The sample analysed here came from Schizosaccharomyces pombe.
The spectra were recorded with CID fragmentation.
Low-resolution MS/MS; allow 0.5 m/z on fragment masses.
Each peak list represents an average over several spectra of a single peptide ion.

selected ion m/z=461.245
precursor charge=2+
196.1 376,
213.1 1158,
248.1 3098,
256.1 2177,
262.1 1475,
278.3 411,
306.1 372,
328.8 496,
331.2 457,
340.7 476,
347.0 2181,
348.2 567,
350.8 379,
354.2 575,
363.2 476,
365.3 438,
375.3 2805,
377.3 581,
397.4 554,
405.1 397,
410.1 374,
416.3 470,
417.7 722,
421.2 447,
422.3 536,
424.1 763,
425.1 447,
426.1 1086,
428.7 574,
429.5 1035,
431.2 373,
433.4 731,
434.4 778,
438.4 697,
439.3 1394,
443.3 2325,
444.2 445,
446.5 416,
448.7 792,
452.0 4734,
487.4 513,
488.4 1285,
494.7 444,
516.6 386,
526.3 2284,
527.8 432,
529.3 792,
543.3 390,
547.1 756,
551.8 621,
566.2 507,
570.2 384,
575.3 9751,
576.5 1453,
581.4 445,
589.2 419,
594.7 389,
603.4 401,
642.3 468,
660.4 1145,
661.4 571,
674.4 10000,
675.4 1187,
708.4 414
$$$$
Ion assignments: {"y6": 674.4, "y5": 575.3, "precursor-H2O++": 452.0, "b2": 248.1, "y3": 375.3, "b3": 347.0, "y2": 262.1, "y4": 488.4, "y6 M+1": 675.4, "b6": 660.4, "b5-H2O": 529.3, "b6 M+1": 661.4, "b6-H2O": 642.3}
Possible peptides:
#1 SC[Carbamidomethyl]VSILSR - 99%
Chemical formula: C37H68N12O13S; Calculated mass: 920.4750 Da; Bonds covered: 5 of 7